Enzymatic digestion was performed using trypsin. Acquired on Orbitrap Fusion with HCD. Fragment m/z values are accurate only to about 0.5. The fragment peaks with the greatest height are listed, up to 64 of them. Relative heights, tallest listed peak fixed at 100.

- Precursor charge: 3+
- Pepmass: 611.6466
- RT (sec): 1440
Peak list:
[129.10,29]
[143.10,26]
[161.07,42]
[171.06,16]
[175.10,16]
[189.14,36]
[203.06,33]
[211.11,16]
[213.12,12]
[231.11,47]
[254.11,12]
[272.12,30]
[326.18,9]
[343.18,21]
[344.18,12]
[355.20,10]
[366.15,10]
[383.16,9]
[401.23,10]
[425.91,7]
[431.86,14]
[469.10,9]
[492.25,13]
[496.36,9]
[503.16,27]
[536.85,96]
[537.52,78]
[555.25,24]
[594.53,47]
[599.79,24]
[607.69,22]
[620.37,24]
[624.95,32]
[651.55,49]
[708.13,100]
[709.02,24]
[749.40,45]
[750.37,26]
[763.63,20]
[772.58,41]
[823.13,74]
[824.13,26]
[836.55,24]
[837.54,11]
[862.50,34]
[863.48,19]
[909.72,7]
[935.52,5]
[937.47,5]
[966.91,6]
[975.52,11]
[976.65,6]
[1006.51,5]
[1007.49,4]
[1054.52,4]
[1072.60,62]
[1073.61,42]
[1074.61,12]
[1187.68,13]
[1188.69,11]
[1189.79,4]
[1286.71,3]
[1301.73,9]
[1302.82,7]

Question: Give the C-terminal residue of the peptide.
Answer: That is lysine (K).

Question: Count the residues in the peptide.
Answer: A total of 17 residues.

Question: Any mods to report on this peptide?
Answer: No reportable modification.

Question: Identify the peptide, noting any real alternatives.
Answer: STTELNDPLIEKNGSSK
Confidence: 0.99

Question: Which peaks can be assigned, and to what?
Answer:
129.10  y1-H2O
161.07  a2
171.06  b2-H2O
189.14  b2
272.12  b3-H2O
326.18  y9+++
401.23  b4-H2O
431.86  y8++
492.25  y5
536.85  y10++
594.53  y11++
607.69  b11++
620.37  y6
651.55  y12++
708.13  y13++
749.40  y7
750.37  y7 iso1
763.63  y14-H2O++
772.58  y14++
823.13  y15++
862.50  y8
863.48  y8 iso1
975.52  y9
976.65  y9 iso1
1054.52  y10-H2O
1072.60  y10
1073.61  y10 iso1
1187.68  y11
1188.69  y11 iso1
1301.73  y12
1302.82  y12 iso1

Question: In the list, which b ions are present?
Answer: b2 and b11.

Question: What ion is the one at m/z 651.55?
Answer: Ion y12++ is the peak at m/z 651.55: the last 12 residues (NDPLIEKNGSSK), charge 2+.

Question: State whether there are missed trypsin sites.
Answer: 1 missed: after K12.